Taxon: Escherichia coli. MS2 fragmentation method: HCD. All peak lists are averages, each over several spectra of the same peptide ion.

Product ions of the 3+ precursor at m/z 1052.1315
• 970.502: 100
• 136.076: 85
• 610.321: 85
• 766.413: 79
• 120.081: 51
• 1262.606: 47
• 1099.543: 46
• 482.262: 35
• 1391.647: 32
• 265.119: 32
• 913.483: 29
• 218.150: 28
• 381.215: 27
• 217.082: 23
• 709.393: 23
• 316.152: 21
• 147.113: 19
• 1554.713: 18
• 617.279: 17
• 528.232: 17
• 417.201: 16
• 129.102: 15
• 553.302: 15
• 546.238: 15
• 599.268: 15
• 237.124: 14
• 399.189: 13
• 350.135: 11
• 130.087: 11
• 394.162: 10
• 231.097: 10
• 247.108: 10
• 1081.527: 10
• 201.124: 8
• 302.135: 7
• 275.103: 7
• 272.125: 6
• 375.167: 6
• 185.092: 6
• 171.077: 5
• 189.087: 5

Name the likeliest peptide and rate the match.
TDVTEANGDGFGFSTTYEYEGFGVGATYAK (99%)

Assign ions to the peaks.
120.081: imm. F, 129.102: y_1-H2O, 130.087: y_1-NH3, 136.076: imm. Y, 147.113: y_1, 189.087: a_2, 201.124: y_2-NH3, 217.082: b_2, 218.150: y_2, 231.097: TE internal, 237.124: TY-CO internal, 247.108: TY-H2O internal, 265.119: TY internal, 302.135: TEA internal, 316.152: b_3, 350.135: YEG internal, 381.215: y_3, 394.162: TYE internal, 399.189: b_4-H2O, 417.201: b_4, 482.262: y_4, 528.232: b_5-H2O, 546.238: b_5, 553.302: y_5, 599.268: b_6-H2O, 610.321: y_6, 617.279: b_6, 709.393: y_7, 766.413: y_8, 913.483: y_9, 970.502: y_10, 1081.527: y_11-H2O, 1099.543: y_11, 1262.606: y_12, 1391.647: y_13, 1554.713: y_14

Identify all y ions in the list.
y1, y2, y3, y4, y5, y6, y7, y8, y9, y10, y11, y12, y13 and y14.

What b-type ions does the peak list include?
b2, b3, b4, b5 and b6.

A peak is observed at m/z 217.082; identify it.
The ion b_2 gives the peak at m/z 217.082; it corresponds to the first 2 residues (TD), charge 1+.

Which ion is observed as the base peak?
At m/z 970.502: y_10, corresponding to the last 10 residues (GFGVGATYAK), charge 1+.